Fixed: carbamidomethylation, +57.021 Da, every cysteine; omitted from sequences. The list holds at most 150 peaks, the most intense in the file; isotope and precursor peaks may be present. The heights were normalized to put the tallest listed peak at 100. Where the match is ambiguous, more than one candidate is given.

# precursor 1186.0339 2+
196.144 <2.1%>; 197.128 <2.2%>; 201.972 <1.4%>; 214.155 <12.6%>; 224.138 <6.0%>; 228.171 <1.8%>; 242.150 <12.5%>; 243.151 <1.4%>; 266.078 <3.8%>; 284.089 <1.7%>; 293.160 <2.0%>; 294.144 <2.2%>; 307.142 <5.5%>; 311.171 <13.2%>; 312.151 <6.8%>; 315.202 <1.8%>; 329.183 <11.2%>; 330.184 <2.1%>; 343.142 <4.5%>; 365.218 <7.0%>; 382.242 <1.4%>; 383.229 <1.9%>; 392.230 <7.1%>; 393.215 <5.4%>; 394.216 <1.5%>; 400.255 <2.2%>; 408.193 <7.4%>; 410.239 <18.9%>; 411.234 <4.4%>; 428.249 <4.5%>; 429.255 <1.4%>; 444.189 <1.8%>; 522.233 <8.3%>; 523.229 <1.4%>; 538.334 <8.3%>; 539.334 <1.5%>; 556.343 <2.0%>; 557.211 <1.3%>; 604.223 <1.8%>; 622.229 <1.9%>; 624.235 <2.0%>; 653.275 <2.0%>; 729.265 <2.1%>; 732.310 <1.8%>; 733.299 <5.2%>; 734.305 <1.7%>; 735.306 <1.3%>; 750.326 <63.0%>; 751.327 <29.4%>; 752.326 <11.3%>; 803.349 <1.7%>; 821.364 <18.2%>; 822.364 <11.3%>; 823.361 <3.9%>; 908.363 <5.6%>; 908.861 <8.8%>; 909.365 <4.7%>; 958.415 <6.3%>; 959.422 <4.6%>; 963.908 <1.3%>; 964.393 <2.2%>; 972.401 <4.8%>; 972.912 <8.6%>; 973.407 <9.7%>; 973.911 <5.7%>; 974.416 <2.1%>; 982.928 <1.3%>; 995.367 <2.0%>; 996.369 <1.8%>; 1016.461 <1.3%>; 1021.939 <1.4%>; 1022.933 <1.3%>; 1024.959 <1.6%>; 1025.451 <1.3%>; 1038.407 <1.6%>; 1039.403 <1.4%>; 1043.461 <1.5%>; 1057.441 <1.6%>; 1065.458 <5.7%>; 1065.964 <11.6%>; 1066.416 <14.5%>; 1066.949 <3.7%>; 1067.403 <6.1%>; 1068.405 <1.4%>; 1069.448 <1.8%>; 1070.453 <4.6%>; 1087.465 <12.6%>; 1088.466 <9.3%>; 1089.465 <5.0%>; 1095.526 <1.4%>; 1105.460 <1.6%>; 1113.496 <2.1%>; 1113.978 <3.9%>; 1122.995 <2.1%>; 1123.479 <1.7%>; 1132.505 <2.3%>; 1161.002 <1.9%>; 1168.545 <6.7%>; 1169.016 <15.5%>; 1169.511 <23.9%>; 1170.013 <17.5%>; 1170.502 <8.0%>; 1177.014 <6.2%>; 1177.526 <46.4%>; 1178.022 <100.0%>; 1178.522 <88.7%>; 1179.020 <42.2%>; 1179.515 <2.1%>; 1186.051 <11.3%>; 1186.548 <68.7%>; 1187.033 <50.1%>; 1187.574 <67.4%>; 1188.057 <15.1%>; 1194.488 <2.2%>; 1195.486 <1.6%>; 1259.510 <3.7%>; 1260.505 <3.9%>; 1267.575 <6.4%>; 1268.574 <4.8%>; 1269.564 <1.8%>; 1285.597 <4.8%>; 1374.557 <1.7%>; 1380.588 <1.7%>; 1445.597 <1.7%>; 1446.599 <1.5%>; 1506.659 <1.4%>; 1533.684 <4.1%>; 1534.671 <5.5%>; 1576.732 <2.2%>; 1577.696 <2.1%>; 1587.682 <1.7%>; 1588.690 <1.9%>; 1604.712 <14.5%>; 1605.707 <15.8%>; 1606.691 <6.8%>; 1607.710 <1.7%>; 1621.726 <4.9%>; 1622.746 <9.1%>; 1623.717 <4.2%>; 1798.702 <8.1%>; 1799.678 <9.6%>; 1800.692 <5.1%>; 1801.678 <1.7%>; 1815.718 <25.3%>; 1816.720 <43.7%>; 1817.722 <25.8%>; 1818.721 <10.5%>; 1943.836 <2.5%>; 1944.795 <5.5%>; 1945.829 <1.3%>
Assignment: QISVKPNCANGDEHAPMNTCK - 0.99
Organism: Nematostella vectensis
Precursor neutral mass: 2370.053 Da
Fragment ions: 214.16 -> a2; 224.14 -> b2-H2O; 228.17 -> internal VK; 242.15 -> b2; 243.15 -> b2 iso1; 307.14 -> y2; 311.17 -> b3-H2O; 312.15 -> b3-NH3; 315.20 -> internal SVK; 329.18 -> b3; 330.18 -> b3 iso1; 343.14 -> internal PMN; 400.26 -> a4; 408.19 -> y3; 410.24 -> b4-H2O; 428.25 -> b4; 429.26 -> b4 iso1; 444.19 -> internal PMNT; 522.23 -> y4; 538.33 -> b5-H2O; 539.33 -> b5-H2O iso1; 556.34 -> b5; 557.21 -> internal PNCAN; 604.22 -> internal PMNTC; 653.28 -> y5; 732.31 -> y6-H2O; 733.30 -> y6-NH3; 734.31 -> y6-NH3 iso1; 735.31 -> y6-NH3 iso2; 750.33 -> y6; 751.33 -> y6 iso1; 752.33 -> y6 iso2; 803.35 -> y7-H2O; 821.36 -> y7; 822.36 -> y7 iso1; 823.36 -> y7 iso2; 908.36 -> y16++; 908.86 -> y16++ iso1; 909.37 -> y16++ iso2; 958.42 -> y8; 959.42 -> y8 iso1; 963.91 -> y17-NH3++; 972.40 -> y17++; 1021.94 -> y18++; 1065.46 -> y19++; 1065.96 -> y19++ iso1; 1069.45 -> y9-H2O; 1087.47 -> y9; 1088.47 -> y9 iso1; 1089.47 -> y9 iso2; 1095.53 -> b10-NH3; 1113.50 -> y20-NH3++; 1177.01 -> prec-H2O++; 1177.53 -> prec-NH3++; 1178.02 -> prec-NH3++ iso1; 1178.52 -> prec-NH3++ iso2; 1179.02 -> prec-NH3++ iso3; 1259.51 -> y11; 1260.51 -> y11 iso1; 1267.58 -> b12-NH3; 1268.57 -> b12-NH3 iso1; 1533.68 -> b14-NH3; 1604.71 -> b15-NH3; 1605.71 -> b15-NH3 iso1; 1621.73 -> b15; 1798.70 -> y16-NH3; 1815.72 -> y16; 1816.72 -> y16 iso1; 1817.72 -> y16 iso2; 1818.72 -> y16 iso3; 1943.84 -> y17

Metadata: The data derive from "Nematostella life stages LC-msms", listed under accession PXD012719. Taxonomy: Nematostella vectensis. Digested with trypsin. Recorded with HCD fragmentation (instrument: Q Exactive).